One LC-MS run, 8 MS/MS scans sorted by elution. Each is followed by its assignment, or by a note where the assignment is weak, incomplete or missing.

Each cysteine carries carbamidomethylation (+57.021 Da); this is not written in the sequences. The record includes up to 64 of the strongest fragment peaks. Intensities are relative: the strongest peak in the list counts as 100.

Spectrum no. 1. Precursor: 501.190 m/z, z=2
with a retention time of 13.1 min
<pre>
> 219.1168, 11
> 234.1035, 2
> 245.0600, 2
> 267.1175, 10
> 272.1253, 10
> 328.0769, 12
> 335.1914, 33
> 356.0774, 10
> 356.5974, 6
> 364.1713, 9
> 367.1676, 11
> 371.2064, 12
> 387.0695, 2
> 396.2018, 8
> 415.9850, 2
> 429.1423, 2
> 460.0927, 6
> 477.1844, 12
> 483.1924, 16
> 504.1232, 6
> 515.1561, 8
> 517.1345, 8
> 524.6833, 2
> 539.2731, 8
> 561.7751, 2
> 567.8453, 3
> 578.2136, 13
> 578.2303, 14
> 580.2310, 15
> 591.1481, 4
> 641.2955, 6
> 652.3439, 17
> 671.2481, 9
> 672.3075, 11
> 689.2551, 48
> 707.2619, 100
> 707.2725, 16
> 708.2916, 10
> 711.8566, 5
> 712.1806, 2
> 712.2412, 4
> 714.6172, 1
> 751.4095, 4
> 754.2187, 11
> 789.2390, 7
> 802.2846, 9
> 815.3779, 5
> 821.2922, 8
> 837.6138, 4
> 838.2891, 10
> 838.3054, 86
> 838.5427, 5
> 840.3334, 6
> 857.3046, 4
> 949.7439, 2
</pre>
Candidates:
1. YMEY[Phospho]STK: 99%
Calculated mass: 1000.3613 Da
Assignments:
335.1914: y3
578.2303: y4
707.2619: y5
838.3054: y6
754.2187: b5
689.2551: y5-H2O
821.2922: y6-NH3
267.1175: a2
504.1232: internal-MEY[Phospho]
591.1481: internal-MEY[Phospho]S

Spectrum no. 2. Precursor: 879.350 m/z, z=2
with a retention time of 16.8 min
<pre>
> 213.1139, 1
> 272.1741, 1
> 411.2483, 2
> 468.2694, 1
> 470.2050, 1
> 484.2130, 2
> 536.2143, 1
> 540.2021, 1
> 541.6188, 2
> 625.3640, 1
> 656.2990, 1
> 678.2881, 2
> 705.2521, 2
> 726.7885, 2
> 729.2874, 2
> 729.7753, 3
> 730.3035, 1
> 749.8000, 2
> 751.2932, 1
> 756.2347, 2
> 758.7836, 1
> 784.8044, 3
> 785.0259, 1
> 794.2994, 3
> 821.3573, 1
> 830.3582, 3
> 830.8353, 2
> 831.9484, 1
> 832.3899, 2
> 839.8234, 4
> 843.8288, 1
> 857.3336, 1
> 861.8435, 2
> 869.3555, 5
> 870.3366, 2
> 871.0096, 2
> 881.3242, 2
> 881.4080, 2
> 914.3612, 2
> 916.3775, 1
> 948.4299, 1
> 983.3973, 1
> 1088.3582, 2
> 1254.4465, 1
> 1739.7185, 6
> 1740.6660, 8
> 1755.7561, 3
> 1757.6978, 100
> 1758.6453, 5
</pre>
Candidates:
1. ATQGEQDNY[Phospho]EMHVR: 90%
Calculated mass: 1756.6876 Da
Assignments:
411.2483: y3
914.3612: y6
729.2874: y11^2+
843.8288: y13^2+
730.3035: b7
784.8044: y12-NH3^2+
830.3582: prec-H3PO4^2+
1757.6978: prec

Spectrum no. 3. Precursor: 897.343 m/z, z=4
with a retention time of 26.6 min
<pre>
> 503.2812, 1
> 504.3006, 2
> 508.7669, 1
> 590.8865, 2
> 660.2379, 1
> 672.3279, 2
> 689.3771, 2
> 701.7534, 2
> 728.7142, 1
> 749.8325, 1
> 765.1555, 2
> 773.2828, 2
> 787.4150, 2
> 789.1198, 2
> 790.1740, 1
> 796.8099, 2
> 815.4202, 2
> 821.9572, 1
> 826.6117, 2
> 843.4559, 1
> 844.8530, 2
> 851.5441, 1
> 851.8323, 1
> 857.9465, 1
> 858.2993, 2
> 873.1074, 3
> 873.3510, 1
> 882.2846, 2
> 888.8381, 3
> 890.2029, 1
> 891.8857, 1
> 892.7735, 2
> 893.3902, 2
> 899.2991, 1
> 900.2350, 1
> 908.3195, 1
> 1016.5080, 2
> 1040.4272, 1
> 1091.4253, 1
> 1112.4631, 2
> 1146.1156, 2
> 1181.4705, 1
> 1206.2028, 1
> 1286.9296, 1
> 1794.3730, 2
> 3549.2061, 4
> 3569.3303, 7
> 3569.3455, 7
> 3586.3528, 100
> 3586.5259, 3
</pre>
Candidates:
1. EGEET[Phospho]EGS[Phospho]EEDDKENDKTEEMPNDSVLENK: 15%
2. EGEETEGS[Phospho]EEDDKENDKT[Phospho]EEMPNDSVLENK: 10%
3. EGEETEGS[Phospho]EEDDKENDKTEEMPNDS[Phospho]VLENK: 10%
4. EGEET[Phospho]EGSEEDDKENDKT[Phospho]EEMPNDSVLENK: 10%
Assignments under the best match:
503.2812: y4
689.3771: y6
857.9465: b21^3+
3586.3528: prec

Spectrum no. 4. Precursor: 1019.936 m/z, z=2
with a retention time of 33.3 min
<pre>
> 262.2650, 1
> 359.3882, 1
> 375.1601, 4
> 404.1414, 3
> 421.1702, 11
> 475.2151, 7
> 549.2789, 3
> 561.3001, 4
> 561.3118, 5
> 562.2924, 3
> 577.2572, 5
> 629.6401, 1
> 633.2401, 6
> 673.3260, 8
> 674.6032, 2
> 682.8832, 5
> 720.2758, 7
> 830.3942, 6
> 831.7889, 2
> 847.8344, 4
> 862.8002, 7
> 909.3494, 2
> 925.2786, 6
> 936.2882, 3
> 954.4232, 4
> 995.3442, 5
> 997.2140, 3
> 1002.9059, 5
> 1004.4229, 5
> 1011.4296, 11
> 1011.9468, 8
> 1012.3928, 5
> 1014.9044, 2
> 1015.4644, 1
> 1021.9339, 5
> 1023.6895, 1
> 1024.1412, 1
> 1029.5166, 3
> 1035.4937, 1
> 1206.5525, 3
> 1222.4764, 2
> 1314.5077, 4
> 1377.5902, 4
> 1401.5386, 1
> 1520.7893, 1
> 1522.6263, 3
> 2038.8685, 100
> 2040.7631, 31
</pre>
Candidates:
1. QYEVGLQNLCNSYQS[Phospho]R: 55%
2. QYEVGLQNLCNSY[Phospho]QSR: 30%
Assignments under the best match:
633.2401: y4
720.2758: y5
421.1702: b3
577.2572: b5
404.1414: b3-NH3
673.3260: b6-NH3
1011.4296: prec-NH3^2+
2038.8685: prec

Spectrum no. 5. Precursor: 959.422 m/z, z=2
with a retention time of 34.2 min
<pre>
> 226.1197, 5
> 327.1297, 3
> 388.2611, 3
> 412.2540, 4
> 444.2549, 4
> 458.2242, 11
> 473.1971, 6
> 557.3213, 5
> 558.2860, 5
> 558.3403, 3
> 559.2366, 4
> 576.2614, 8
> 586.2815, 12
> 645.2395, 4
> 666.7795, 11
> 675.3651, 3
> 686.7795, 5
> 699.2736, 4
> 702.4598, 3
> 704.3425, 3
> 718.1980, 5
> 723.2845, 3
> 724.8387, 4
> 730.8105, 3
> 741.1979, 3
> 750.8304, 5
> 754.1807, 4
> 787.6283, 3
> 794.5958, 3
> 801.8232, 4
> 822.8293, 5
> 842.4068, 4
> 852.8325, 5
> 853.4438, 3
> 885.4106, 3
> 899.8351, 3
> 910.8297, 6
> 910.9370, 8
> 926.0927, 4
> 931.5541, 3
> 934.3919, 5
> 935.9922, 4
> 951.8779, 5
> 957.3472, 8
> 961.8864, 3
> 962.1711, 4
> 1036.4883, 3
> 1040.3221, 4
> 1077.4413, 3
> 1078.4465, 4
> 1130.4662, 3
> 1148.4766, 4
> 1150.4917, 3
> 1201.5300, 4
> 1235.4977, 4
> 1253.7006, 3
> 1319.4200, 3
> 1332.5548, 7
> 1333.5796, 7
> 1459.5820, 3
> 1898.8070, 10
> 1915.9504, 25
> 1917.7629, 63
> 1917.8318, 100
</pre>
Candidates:
1. GDTALGAPSAPEAFY[Phospho]AGSR: 55%
2. GDTALGAPSAPEAFYAGS[Phospho]R: 35%
Assignments under the best match:
1077.4413: y9
1148.4766: y10
1235.4977: y11
1332.5548: y12
666.7795: y12^2+
730.8105: y14^2+
458.2242: b5
586.2815: b7
1130.4662: y10-H2O
327.1297: b4-H2O
558.2860: a7
1917.8318: prec

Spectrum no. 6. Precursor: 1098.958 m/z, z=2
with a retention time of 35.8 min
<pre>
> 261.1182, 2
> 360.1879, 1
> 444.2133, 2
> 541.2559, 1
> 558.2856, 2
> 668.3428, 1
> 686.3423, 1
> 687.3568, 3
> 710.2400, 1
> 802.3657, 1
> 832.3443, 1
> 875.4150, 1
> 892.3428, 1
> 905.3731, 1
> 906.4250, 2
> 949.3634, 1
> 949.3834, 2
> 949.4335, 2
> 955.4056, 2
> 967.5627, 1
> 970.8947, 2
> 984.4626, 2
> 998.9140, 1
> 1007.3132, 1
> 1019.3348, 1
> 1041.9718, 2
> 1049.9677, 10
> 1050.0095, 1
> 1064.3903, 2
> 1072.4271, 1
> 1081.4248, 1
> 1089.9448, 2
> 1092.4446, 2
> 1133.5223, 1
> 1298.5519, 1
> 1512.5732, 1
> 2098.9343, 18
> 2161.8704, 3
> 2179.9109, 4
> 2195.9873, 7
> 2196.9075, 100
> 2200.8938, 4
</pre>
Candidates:
1. SNSVGIQDAFNDGSDS[Phospho]TFQK: 40%
2. SNSVGIQDAFNDGSDST[Phospho]FQK: 25%
3. SNSVGIQDAFNDGS[Phospho]DSTFQK: 20%
Assignments under the best match:
892.3428: y7
949.3634: y8
1064.3903: y9
905.3731: y16^2+
558.2856: b6
686.3423: b7
1133.5223: b11
1298.5519: y12-H3PO4
949.4335: y18-H3PO4^2+
541.2559: b6-NH3
668.3428: b7-H2O
261.1182: a3
1049.9677: prec-H3PO4^2+
1089.9448: prec-H2O^2+
2196.9075: prec

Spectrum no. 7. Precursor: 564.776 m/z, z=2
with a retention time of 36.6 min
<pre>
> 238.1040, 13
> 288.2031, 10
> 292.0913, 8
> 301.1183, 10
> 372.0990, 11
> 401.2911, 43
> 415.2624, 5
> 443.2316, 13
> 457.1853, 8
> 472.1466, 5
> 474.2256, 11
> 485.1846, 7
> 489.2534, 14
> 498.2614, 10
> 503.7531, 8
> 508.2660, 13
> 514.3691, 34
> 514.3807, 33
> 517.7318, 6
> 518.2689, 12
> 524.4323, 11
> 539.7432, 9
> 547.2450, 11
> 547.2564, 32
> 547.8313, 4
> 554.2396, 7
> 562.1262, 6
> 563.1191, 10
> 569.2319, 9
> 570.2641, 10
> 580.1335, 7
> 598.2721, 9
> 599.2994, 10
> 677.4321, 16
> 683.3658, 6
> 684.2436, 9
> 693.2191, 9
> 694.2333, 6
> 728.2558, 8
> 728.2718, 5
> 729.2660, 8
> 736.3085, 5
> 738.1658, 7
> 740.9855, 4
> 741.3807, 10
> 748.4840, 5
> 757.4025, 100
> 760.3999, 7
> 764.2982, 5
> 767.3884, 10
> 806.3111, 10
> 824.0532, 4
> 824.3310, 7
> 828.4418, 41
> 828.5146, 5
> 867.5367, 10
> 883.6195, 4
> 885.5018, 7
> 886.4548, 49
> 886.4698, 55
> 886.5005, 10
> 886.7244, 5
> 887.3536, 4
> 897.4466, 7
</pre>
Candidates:
1. DQGAY[Phospho]LILR: 99%
Calculated mass: 1127.5376 Da
Assignments:
288.2031: y2
401.2911: y3
514.3691: y4
757.4025: y5
828.4418: y6
443.2316: y7^2+
301.1183: b3
728.2718: b6
824.3310: b7-NH3
372.0990: internal-GAY[Phospho]
485.1846: internal-GAY[Phospho]L

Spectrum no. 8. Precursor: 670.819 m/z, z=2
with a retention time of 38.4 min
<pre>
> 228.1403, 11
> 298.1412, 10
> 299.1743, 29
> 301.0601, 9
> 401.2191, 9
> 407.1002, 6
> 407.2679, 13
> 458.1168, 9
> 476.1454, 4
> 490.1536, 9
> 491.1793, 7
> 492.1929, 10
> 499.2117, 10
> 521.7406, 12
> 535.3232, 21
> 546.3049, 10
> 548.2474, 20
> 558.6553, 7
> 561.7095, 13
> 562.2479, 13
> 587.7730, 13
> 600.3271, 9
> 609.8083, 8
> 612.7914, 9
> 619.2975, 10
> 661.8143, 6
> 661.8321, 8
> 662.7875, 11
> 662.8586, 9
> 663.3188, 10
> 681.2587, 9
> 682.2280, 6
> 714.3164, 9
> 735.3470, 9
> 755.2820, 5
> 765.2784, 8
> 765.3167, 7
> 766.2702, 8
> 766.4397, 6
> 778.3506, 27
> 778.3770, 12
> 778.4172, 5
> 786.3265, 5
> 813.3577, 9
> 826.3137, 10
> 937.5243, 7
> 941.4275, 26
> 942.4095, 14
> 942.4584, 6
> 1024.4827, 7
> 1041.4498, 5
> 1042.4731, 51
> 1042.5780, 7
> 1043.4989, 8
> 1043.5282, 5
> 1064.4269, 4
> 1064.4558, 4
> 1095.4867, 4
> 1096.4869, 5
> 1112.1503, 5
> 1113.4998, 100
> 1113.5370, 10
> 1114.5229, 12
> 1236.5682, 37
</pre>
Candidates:
1. NIATYY[Phospho]GAFIK: 90%
2. NIATY[Phospho]YGAFIK: 10%
Calculated mass: 1339.6214 Da
Assignments under the best match:
407.2679: y3
535.3232: y5
778.3506: y6
941.4275: y7
1042.4731: y8
521.7406: y8^2+
1113.4998: y9
228.1403: b2
299.1743: b3
1095.4867: y9-H2O
1096.4869: y9-NH3
548.2474: y9-H2O^2+
1064.4269: b9-NH3
661.8143: prec-H2O^2+
301.0601: internal-Y[Phospho]G
407.1002: internal-YY[Phospho]

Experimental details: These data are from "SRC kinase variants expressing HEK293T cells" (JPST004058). The specimen is from Homo sapiens. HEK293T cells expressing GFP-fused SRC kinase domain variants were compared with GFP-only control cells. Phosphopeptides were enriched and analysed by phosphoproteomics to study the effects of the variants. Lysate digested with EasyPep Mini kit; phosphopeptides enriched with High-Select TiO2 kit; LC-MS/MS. Proteins were cut into peptides with trypsin.